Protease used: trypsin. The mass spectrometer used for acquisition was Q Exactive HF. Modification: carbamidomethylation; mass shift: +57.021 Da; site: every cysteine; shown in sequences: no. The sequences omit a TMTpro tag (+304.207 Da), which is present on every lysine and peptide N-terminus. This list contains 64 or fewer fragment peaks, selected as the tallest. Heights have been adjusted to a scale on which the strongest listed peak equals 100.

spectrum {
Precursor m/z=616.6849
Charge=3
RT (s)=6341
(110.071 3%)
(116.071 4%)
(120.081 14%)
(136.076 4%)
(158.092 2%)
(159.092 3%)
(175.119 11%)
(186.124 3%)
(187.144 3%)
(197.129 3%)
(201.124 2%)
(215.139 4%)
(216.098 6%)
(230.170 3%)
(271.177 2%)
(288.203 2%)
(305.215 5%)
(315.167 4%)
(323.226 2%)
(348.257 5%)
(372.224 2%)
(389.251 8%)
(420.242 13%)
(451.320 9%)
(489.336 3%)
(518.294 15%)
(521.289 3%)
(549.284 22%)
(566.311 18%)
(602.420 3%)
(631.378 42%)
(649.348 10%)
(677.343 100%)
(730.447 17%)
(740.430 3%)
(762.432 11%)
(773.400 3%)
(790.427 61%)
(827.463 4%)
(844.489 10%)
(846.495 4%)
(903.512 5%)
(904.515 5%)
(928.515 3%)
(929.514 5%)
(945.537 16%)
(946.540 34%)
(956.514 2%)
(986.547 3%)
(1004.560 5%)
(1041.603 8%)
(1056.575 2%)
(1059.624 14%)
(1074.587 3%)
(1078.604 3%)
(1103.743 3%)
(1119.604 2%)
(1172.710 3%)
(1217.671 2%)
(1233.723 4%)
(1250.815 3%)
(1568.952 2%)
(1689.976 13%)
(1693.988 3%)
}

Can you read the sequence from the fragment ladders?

The precursor ion at m/z 616.6849 carries charge 3+, so its neutral mass is 1847.033 Da.

With water plus a proton (19.018) as the starting point, the y ladder from the C-terminus reads:
y1 175.119: +156.101 = R
y2 288.203: +113.084 = L/I
y3 389.251: +101.048 = T
y4 518.294: +129.043 = E
y5 631.378: +113.084 = L/I
y6 730.447: +99.069 = V
y7 844.489: +114.042 = N
y8 945.537: +101.048 = T
MH+ - last y ion: 902.50 = a stretch of undetermined residues

b-ion ladder, read starting at the N-terminus, from a single proton (1.007):
b1 420.242: +419.235 = D with the terminal +304.21
b2 549.284: +129.042 = E
b3 677.343: +128.059 = Q
b4 790.427: +113.084 = L/I
b5 903.512: +113.085 = L/I
b6 1004.560: +101.048 = T
b8 1217.671: +213.111 = possibly G + R, or N + V (order not shown)

It matches DEQLLTNVLETLR, which is 1847.032 Da by calculation. Note that the steps do not separate L from I.

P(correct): 0.99
Annotated peaks:
175.119  y1
288.203  y2
389.251  y3
518.294  y4
631.378  y5
730.447  y6
844.489  y7
945.537  y8
420.242  b1
549.284  b2
677.343  b3
790.427  b4
903.512  b5
1004.560  b6
1217.671  b8
158.092  y1-NH3
271.177  y2-NH3
372.224  y3-NH3
186.124  y3-H2O 2+
827.463  y7-NH3
928.515  y8-NH3
1041.603  y9-NH3
773.400  b4-NH3
986.547  b6-H2O
521.289  a2
649.348  a3
762.432  a4
187.144  LT-CO internal
197.129  LT-H2O internal
215.139  LT internal
216.098  TN internal
315.167  TNV internal
305.215  tag ion
904.515  b5 M+1